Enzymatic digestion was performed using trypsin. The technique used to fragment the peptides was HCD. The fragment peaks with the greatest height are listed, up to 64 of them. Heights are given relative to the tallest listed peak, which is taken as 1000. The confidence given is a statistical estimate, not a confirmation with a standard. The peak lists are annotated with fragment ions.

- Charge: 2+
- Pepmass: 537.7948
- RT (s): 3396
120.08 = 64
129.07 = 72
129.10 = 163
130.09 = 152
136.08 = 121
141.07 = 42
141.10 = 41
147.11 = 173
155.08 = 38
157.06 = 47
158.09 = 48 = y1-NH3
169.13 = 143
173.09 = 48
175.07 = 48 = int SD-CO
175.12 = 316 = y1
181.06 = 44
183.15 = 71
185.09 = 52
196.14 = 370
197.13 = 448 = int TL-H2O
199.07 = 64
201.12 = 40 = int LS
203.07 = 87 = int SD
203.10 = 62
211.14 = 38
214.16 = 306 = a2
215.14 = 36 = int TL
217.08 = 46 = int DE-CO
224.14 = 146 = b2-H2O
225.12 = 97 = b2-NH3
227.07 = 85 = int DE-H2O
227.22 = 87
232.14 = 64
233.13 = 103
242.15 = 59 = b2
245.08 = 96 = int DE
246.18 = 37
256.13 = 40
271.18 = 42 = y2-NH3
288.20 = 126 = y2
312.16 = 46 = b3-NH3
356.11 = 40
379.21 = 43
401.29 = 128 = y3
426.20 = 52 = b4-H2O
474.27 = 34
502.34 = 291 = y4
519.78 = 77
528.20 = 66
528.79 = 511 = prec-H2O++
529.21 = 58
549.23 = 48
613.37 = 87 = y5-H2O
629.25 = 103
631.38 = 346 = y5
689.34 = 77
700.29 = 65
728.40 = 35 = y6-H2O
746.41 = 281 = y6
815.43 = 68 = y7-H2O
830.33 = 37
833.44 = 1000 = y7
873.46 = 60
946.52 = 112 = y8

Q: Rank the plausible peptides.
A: QLSDETLLR
Estimated confidence: high

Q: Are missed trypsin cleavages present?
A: None.

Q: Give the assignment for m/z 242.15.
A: What appears at m/z 242.15 is b2, namely the first 2 residues (QL), charge 1+.

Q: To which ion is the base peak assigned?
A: The ion at m/z 833.44 is y7, corresponding to the last 7 residues (SDETLLR), charge 1+.